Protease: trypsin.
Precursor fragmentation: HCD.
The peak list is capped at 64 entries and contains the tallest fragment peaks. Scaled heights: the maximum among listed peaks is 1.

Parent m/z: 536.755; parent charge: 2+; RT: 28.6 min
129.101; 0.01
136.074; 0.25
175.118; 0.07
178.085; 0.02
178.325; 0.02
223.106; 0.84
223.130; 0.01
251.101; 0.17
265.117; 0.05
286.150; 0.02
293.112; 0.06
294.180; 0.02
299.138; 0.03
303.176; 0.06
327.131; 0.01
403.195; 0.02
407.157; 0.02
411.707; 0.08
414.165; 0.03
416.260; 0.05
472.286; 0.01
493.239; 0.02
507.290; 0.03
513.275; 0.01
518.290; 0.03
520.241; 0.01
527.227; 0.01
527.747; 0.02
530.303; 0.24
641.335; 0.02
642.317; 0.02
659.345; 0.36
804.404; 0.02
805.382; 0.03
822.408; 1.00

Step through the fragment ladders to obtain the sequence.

The precursor m/z of 536.755 at charge 2+ translates to a neutral mass of 1071.495 Da.

From the C-terminus, the y series, with water plus one proton (19.018) as its origin:
y1 175.118: +156.100 = R
y2 303.176: +128.058 = Q
y3 416.260: +113.084 = L/I
y4 530.303: +114.043 = N
y5 659.345: +129.042 = E
y6 822.408: +163.063 = Y
From the final y ion to the full peptide (MH+): 250.09 = maybe S + Y; order not shown

Here is the b series, read from the N-terminus and starting from a proton (1.007):
b2 251.101: +250.094 = maybe S + Y; order not shown
b3 414.165: +163.064 = Y

Result: {250.094}YENLQR, incomplete where a mass is shown. I and L are not distinguished.

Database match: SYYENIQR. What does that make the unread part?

250.094 = SY (calculated 250.095)
Whole peptide: calculated 1071.499 Da, measured 1071.495.

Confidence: confident
Peak annotations: 175.118 is y_1 | 303.176 is y_2 | 416.260 is y_3 | 530.303 is y_4 | 659.345 is y_5 | 822.408 is y_6 | 411.707 is y_6^2+ | 493.239 is y_7^2+ | 251.101 is b_2 | 414.165 is b_3 | 286.150 is y_2-NH3 | 513.275 is y_4-NH3 | 641.335 is y_5-H2O | 642.317 is y_5-NH3 | 804.404 is y_6-H2O | 805.382 is y_6-NH3 | 403.195 is y_6-NH3^2+ | 223.106 is a_2 | 527.747 is precursor-H2O^2+ | 265.117 is int. YE-CO | 293.112 is int. YE | 299.138 is int. YY-CO | 327.131 is int. YY | 407.157 is int. YEN | 520.241 is int. YENI | 136.074 is imm Y